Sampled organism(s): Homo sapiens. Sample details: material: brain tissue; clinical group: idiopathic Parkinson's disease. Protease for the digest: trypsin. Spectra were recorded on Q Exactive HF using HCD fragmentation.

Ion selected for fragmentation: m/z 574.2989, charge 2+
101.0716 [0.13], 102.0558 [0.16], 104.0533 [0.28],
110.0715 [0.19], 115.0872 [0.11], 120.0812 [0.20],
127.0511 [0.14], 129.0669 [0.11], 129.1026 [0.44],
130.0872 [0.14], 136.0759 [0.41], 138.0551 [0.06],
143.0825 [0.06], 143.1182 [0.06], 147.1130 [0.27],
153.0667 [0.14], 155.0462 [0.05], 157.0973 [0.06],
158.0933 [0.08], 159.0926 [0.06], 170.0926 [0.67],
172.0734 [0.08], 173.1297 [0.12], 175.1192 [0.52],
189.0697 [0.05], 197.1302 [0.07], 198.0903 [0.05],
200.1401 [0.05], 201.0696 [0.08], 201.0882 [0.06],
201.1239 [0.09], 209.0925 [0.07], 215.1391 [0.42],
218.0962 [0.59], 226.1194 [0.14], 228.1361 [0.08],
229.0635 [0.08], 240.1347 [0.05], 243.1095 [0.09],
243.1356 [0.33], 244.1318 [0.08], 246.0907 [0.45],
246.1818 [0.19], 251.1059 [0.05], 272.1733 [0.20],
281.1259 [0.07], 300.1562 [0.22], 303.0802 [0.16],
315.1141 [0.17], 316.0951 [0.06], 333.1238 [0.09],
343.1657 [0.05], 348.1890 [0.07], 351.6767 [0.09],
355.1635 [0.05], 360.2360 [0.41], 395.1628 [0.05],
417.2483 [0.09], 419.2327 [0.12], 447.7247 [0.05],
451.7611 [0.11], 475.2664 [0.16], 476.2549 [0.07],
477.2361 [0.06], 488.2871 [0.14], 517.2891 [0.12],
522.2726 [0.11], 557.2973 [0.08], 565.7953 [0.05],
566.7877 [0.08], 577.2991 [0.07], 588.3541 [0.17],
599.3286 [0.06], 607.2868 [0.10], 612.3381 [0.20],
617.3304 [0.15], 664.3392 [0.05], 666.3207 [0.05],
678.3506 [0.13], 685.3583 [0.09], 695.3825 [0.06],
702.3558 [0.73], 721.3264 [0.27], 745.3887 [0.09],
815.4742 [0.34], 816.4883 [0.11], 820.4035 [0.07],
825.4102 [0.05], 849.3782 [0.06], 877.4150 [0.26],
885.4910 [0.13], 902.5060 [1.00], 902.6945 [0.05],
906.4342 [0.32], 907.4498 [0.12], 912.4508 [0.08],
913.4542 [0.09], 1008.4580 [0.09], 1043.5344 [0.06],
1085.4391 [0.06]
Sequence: NMSLNIDGKR, 99%
Chemical formula: C46H82N16O16S
Monoisotopic mass: 1146.5815 Da
Mass error: +1.5 ppm
Intensity explained: 29%
From protein: GTP-binding protein Di-Ras1 (DIRAS1, O95057)
Location: 172-181
Taxon: Homo sapiens
Ions assigned: y1+ 175.1192 | y3+ 360.2360 | y4+ 475.2664 | y5+ 588.3541 | y7+ 815.4742 | y8+ 902.5060 | y8++ 451.7611 | b2+ 246.0907 | b3+ 333.1238 | y1-NH3+ 158.0933 | y6-NH3+ 685.3583 | b2-NH3+ 229.0635 | b3-H2O+ 315.1141 | b3-NH3+ 316.0951 | a2+ 218.0962 | imm M 104.0533